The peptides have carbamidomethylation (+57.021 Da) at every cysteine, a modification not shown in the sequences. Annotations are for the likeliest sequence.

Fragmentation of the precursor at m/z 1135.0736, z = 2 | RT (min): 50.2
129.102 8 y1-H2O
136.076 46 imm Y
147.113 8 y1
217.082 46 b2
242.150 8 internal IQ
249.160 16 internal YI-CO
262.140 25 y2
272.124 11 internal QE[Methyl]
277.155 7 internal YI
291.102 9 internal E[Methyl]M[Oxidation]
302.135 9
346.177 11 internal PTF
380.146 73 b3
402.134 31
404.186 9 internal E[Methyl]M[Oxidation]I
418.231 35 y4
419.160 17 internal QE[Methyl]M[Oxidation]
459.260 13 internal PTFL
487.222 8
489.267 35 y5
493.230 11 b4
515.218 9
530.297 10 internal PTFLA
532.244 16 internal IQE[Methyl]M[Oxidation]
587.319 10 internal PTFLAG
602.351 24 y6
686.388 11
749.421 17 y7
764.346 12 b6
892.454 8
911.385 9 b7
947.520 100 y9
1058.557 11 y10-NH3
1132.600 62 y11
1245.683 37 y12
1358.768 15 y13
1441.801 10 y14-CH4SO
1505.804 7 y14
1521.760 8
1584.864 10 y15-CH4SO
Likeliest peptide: SEYIQE[Methyl]M[Oxidation]IIGQPTFLAGVDK [90%]
Modifications: methylation on E6 and oxidation on M7; Formula: C102H161N23O33S; Error: -0.9 ppm; Matched intensity: 90%; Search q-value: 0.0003; Protein: Peptidase M13 (CUC04_03040, A0A2G9IFW2); Taxon: Prevotella intermedia; Residues whose order the peaks leave open: S1-E2, Q5-E6, G10-Q11, P12-T13, G17-V18

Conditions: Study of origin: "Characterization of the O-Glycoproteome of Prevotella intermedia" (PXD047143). organism=Prevotella intermedia ATCC 25611 = DSM 20706. Sample conditions: strain: ATCC 25611. Protease for the digest: trypsin. Instrument: Orbitrap Fusion Lumos.